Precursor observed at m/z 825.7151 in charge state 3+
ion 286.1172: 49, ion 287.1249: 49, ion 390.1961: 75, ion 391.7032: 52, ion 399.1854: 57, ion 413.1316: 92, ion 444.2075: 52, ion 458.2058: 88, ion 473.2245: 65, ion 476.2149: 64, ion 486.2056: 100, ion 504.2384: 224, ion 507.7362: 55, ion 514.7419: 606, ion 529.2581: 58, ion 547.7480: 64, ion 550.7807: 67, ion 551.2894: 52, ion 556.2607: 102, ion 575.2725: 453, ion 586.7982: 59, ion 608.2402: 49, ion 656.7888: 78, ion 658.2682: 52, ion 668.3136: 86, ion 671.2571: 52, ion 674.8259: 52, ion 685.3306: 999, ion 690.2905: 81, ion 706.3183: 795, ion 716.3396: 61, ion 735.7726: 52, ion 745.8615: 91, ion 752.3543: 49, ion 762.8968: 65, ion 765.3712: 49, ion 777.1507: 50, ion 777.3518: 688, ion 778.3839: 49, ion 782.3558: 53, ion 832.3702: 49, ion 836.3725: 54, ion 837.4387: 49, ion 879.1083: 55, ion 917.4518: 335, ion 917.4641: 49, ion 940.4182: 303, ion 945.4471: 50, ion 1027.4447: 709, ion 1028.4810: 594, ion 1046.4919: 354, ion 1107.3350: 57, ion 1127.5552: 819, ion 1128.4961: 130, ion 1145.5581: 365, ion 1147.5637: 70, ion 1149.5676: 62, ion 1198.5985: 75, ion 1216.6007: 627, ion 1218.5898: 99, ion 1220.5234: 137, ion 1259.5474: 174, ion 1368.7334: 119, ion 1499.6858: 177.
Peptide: LPQMTNPYTVAMTSYAMANENK (99%)
Molecular formula: C106H167N27O35S3; Calculated monoisotopic mass: 2474.1280 Da; Matched intensity: 70%; Backbone bonds with an ion: 13 of 21; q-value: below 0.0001; Residues the ladder does not order: L1-N6, P7-Y8, E20-K22
Assignments:
ion 286.1172: 49 <none>, ion 287.1249: 49 <none>, ion 390.1961: 75 <y3>, ion 391.7032: 52 <none>, ion 399.1854: 57 <none>, ion 413.1316: 92 <none>, ion 444.2075: 52 <none>, ion 458.2058: 88 <int(PQMT)>, ion 473.2245: 65 <none>, ion 476.2149: 64 <int(TNPY)>, ion 486.2056: 100 <none>, ion 504.2384: 224 <y4>, ion 507.7362: 55 <none>, ion 514.7419: 606 <none>, ion 529.2581: 58 <none>, ion 547.7480: 64 <none>, ion 550.7807: 67 <none>, ion 551.2894: 52 <none>, ion 556.2607: 102 <none>, ion 575.2725: 453 <y5>, ion 586.7982: 59 <none>, ion 608.2402: 49 <none>, ion 656.7888: 78 <y12-H2O++>, ion 658.2682: 52 <none>, ion 668.3136: 86 <none>, ion 671.2571: 52 <none>, ion 674.8259: 52 <none>, ion 685.3306: 999 <b6>, ion 690.2905: 81 <none>, ion 706.3183: 795 <y6>, ion 716.3396: 61 <none>, ion 735.7726: 52 <none>, ion 745.8615: 91 <none>, ion 752.3543: 49 <none>, ion 762.8968: 65 <none>, ion 765.3712: 49 <none>, ion 777.1507: 50 <none>, ion 777.3518: 688 <y7>, ion 778.3839: 49 <none>, ion 782.3558: 53 <none>, ion 832.3702: 49 <none>, ion 836.3725: 54 <none>, ion 837.4387: 49 <none>, ion 879.1083: 55 <none>, ion 917.4518: 335 <a8>, ion 917.4641: 49 <none>, ion 940.4182: 303 <y8>, ion 945.4471: 50 <b8>, ion 1027.4447: 709 <y9>, ion 1028.4810: 594 <b9-H2O>, ion 1046.4919: 354 <b9>, ion 1107.3350: 57 <none>, ion 1127.5552: 819 <b10-H2O>, ion 1128.4961: 130 <y10>, ion 1145.5581: 365 <b10>, ion 1147.5637: 70 <none>, ion 1149.5676: 62 <none>, ion 1198.5985: 75 <b11-H2O>, ion 1216.6007: 627 <b11>, ion 1218.5898: 99 <none>, ion 1220.5234: 137 <none>, ion 1259.5474: 174 <y11>, ion 1368.7334: 119 <none>, ion 1499.6858: 177 <none>.

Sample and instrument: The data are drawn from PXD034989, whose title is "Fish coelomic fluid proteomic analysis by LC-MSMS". The protease here was trypsin. Spectra from timsTOF Pro.